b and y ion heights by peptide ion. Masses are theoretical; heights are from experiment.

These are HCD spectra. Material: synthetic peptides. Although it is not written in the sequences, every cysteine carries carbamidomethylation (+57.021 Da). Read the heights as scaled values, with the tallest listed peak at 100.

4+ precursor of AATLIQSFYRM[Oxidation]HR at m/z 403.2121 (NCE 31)
#1 143.081 / 31 = b2
#2 175.119 / 100 = y1
#3 244.129 / 62 = b3
#4 312.178 / 8 = y2
#5 357.213 / 28 = b4
#6 389.693 / 20 = y5++
#7 459.213 / 2 = y3
#8 463.227 / 24 = y6++
#9 470.297 / 4 = b5
#10 506.743 / 89 = y7++
#11 570.772 / 79 = y8++
#12 627.314 / 44 = y9++
#13 683.856 / 13 = y10++

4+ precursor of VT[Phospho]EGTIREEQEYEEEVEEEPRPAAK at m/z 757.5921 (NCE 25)
#1 147.113 / 7 = y1
#2 281.090 / 17 = b2
#3 320.200 / 9 = y6++
#4 449.243 / 6 = y8++
#5 467.154 / 4 = b4
#6 513.764 / 14 = y9++
#7 559.265 / 4 = y14+++
#8 563.299 / 20 = y10++
#9 627.820 / 28 = y11++
#10 639.394 / 12 = y6
#11 644.966 / 5 = y16+++
#12 676.790 / 10 = b11++
#13 692.341 / 31 = y12++
#14 756.862 / 96 = y13++
#15 783.028 / 18 = y19+++
#16 820.722 / 15 = y20+++
#17 822.843 / 6 = b13++
#18 838.394 / 41 = y14++
#19 854.405 / 19 = y21+++
#20 873.412 / 80 = y22+++
#21 887.364 / 6 = b14++
#22 897.479 / 8 = y8
#23 902.915 / 34 = y15++
#24 916.426 / 100 = y23+++
#25 966.945 / 10 = y16++
#26 976.764 / 26 = y24+++
#27 1026.521 / 12 = y9
#28 1254.632 / 5 = y11

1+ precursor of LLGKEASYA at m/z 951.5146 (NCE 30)
#1 227.175 / 21 = b2
#2 253.118 / 10 = y2
#3 284.197 / 12 = b3
#4 412.292 / 32 = b4
#5 541.334 / 87 = b5
#6 612.372 / 100 = b6
#7 668.325 / 14 = y6
#8 699.404 / 65 = b7
#9 725.346 / 48 = y7
#10 862.467 / 56 = b8

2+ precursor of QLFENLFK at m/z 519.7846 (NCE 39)
#1 147.113 / 68 = y1
#2 242.150 / 8 = b2
#3 261.158 / 7 = y4++
#4 294.181 / 100 = y2
#5 389.218 / 2 = b3
#6 399.213 / 4 = y6++
#7 407.265 / 24 = y3
#8 521.308 / 43 = y4
#9 650.351 / 46 = y5
#10 797.419 / 49 = y6
#11 910.503 / 4 = y7

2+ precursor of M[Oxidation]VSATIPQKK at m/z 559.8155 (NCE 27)
#1 147.113 / 10 = y1
#2 247.111 / 54 = b2
#3 275.208 / 8 = y2
#4 334.143 / 20 = b3
#5 403.266 / 2 = y3
#6 405.180 / 5 = b4
#7 436.764 / 11 = y8++
#8 486.298 / 2 = y9++
#9 500.319 / 92 = y4
#10 506.228 / 9 = b5
#11 613.403 / 12 = y5
#12 619.312 / 7 = b6
#13 714.451 / 22 = y6
#14 785.488 / 26 = y7
#15 872.520 / 100 = y8
#16 971.588 / 6 = y9

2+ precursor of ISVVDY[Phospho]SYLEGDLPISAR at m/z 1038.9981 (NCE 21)
#1 175.119 / 7 = y1
#2 201.123 / 1 = b2
#3 246.156 / 8 = y2
#4 300.192 / 6 = b3
#5 333.188 / 32 = y3
#6 399.260 / 11 = b4
#7 514.287 / 6 = b5
#8 543.325 / 100 = y5
#9 656.409 / 23 = y6
#10 757.317 / 8 = b6
#11 771.436 / 6 = y7
#12 828.457 / 69 = y8
#13 839.872 / 3 = y14++
#14 844.349 / 6 = b7
#15 889.406 / 21 = y15++
#16 938.940 / 9 = y16++
#17 957.500 / 47 = y9
#18 982.456 / 2 = y17++
#19 1007.412 / 16 = b8
#20 1070.584 / 32 = y10
#21 1120.496 / 18 = b9
#22 1233.647 / 17 = y11
#23 1249.539 / 30 = b10
#24 1306.560 / 4 = b11
#25 1320.679 / 15 = y12
#26 1421.587 / 18 = b12
#27 1534.671 / 35 = b13
#28 1563.709 / 6 = y13
#29 1678.736 / 14 = y14
#30 1744.808 / 7 = b15

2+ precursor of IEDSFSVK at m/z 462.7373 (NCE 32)
#1 147.113 / 46 = y1
#2 243.134 / 28 = b2
#3 480.282 / 7 = y4
#4 682.341 / 79 = y6
#5 811.383 / 100 = y7

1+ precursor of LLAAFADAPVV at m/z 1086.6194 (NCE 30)
#1 217.155 / 5 = y2
#2 227.175 / 21 = b2
#3 298.213 / 70 = b3
#4 314.207 / 100 = y3
#5 369.250 / 51 = b4
#6 385.245 / 30 = y4
#7 516.318 / 35 = b5
#8 587.355 / 27 = b6
#9 702.382 / 77 = b7
#10 773.419 / 28 = b8

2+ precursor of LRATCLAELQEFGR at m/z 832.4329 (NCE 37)
#1 175.119 / 64 = y1
#2 232.140 / 20 = y2
#3 270.192 / 32 = b2
#4 341.230 / 9 = b3
#5 379.209 / 80 = y3
#6 393.718 / 6 = b7++
#7 442.277 / 7 = b4
#8 458.239 / 16 = b8++
#9 508.251 / 19 = y4
#10 514.781 / 4 = b9++
#11 602.308 / 7 = b5
#12 636.310 / 20 = y5
#13 643.332 / 5 = b11++
#14 715.392 / 19 = b6
#15 745.377 / 2 = b13++
#16 749.394 / 64 = y6
#17 775.891 / 15 = y13++
#18 786.429 / 26 = b7
#19 878.437 / 36 = y7
#20 915.472 / 100 = b8
#21 949.474 / 67 = y8
#22 1028.556 / 27 = b9
#23 1062.558 / 38 = y9
#24 1156.614 / 27 = b10
#25 1222.589 / 40 = y10
#26 1285.657 / 41 = b11
#27 1323.636 / 33 = y11
#28 1394.673 / 67 = y12
#29 1489.747 / 10 = b13

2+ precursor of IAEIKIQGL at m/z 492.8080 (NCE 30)
#1 132.102 / 11 = y1
#2 185.128 / 96 = b2
#3 189.123 / 25 = y2
#4 314.171 / 29 = b3
#5 317.182 / 8 = y3
#6 400.747 / 1 = y7++
#7 427.261 / 7 = b8++
#8 430.266 / 5 = y4
#9 436.266 / 3 = y8++
#10 555.350 / 22 = b5
#11 558.361 / 37 = y5
#12 668.434 / 4 = b6
#13 671.445 / 46 = y6
#14 796.493 / 8 = b7
#15 800.488 / 100 = y7
#16 853.514 / 8 = b8
#17 871.525 / 90 = y8

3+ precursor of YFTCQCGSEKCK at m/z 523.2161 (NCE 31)
#1 147.113 / 7 = y1
#2 307.143 / 12 = y2
#3 311.139 / 10 = b2
#4 434.686 / 2 = y7++
#5 435.238 / 6 = y3
#6 498.716 / 5 = y8++
#7 564.281 / 3 = y4
#8 578.731 / 33 = y9++
#9 629.255 / 100 = y10++
#10 651.313 / 6 = y5
#11 702.789 / 40 = y11++
#12 708.334 / 14 = y6
#13 868.365 / 19 = y7
#14 996.424 / 12 = y8
#15 1156.454 / 4 = y9